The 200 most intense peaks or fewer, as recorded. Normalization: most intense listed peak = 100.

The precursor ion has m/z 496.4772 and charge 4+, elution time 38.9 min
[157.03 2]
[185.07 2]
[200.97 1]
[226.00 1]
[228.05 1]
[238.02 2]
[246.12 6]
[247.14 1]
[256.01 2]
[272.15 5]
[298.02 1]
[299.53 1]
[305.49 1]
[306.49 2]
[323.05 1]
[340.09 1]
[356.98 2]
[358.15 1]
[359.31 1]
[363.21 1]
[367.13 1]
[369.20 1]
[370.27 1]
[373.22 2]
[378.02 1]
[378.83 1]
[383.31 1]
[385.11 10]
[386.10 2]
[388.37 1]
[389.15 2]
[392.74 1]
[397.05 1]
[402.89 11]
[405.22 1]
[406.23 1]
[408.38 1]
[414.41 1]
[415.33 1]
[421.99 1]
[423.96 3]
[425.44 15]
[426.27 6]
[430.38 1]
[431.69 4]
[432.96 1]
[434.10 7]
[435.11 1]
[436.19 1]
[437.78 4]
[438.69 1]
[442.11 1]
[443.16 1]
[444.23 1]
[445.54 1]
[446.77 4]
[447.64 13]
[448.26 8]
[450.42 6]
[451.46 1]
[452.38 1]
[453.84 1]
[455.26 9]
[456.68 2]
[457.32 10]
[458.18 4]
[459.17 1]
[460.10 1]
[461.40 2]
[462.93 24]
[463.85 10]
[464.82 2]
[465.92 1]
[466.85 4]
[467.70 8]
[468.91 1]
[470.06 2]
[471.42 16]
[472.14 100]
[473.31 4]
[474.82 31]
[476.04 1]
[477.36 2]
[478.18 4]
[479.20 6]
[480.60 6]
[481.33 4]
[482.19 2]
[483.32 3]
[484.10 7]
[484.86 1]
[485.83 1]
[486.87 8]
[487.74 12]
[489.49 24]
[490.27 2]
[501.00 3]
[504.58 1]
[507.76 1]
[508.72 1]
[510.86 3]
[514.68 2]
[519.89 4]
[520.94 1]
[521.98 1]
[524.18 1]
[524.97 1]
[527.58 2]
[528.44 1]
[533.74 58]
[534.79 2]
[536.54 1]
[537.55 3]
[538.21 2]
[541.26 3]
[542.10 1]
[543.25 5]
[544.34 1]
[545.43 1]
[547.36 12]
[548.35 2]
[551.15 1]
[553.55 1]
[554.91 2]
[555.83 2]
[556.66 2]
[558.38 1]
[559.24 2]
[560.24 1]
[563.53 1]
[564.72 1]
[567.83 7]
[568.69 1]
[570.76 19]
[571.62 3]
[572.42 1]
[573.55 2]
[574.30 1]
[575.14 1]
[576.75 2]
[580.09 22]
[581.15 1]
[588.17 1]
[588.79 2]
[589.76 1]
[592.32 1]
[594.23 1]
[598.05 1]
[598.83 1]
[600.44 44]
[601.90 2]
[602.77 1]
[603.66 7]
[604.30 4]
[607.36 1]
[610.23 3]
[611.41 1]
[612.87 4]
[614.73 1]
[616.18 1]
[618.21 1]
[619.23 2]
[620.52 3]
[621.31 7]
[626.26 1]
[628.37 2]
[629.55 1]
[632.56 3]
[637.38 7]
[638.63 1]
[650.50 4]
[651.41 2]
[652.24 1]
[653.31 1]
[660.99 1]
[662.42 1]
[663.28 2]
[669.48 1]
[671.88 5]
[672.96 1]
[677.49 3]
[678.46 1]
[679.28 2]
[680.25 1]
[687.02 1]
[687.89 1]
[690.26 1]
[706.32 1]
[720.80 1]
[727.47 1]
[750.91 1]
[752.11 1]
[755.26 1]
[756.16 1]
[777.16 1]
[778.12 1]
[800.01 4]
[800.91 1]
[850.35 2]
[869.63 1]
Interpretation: SPAEPKS(ph)PAEAKS(ph)PAEVK
Confidence in the match: 98%
Molecular formula: C79H133N21O34P2
Calculated monoisotopic mass: 1981.8799 Da
Explained intensity: 37%
Bonds covered: 9 of 17
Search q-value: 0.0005
Protein match: Neurofilament heavy polypeptide (Nefh, P19246)
Organism: Mus musculus
Observed mass: 1981.880 Da
Order taken from the database: S1-P2, P5-K6, P8-E10, A11-K12, P14-E16, V17-K18
Peaks accounted for: b2 at 185.07 | y2 at 246.12 | b3 at 256.01 | b4 at 385.11 | b4 isotope at 386.10 | y11^3+ at 402.89 | b12^3+ at 425.44 | y8^2+ at 455.26 | parent-H3PO4^4+ at 472.14 | y14^3+ at 533.74 | y5 at 543.25 | y5 isotope at 544.34 | b16^3+ at 580.09 | y16^3+ at 600.44 | b6 at 610.23 | b6 isotope at 611.41 | b13-H3PO4^2+ at 671.88

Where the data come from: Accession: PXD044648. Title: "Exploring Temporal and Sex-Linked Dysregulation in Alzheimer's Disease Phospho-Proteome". Biological source: Mus musculus. Recorded for this sample: material: hippocampus; time: 9 months of age; extract: TiO2-enriched phosphopeptides. Cleaved with trypsin. Spectra were acquired by CID fragmentation; the instrument was LTQ Orbitrap Elite. Fragments were measured at unit resolution, so match them within 0.5 m/z.